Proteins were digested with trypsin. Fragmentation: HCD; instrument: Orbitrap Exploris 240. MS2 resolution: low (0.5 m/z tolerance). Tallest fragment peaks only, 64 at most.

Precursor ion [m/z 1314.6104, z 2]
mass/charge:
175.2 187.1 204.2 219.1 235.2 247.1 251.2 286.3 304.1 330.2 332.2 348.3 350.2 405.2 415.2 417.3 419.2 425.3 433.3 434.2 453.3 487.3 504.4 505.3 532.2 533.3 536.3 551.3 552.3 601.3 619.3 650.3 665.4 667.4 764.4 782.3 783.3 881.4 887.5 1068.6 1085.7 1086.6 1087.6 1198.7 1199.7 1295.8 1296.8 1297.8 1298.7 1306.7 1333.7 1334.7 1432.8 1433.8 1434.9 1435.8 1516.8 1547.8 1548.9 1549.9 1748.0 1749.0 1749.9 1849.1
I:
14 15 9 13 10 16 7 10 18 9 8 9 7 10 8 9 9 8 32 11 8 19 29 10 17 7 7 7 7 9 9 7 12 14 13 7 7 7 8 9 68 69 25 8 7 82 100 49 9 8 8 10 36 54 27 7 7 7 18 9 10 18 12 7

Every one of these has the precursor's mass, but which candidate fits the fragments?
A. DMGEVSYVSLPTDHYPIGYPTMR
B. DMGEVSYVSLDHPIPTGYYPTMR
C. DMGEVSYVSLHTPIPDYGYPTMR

Answer: B

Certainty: 99%
Assigned peaks: y_1+ = 175.2; y_4+ = 504.4; y_5+ = 667.4; y_7+ = 887.5; y_9+ = 1085.7; y_10+ = 1198.7; y_11+ = 1295.8; y_12+ = 1432.8; y_13+ = 1547.8; y_15+ = 1748.0; b_2+ = 247.1; b_3+ = 304.1; b_4+ = 433.3; b_5+ = 532.2; b_6+ = 619.3; b_7+ = 782.3; b_8+ = 881.4; b_12+ = 1333.7; y_4-NH3+ = 487.3; y_5-NH3+ = 650.3; y_9-NH3+ = 1068.6; b_3-H2O+ = 286.3; b_4-H2O+ = 415.2; b_6-H2O+ = 601.3; b_7-H2O+ = 764.4; a_2+ = 219.1; a_4+ = 405.2; b_4+ isotope = 434.2; y_4+ isotope = 505.3; b_5+ isotope = 533.3; y_10+ isotope = 1199.7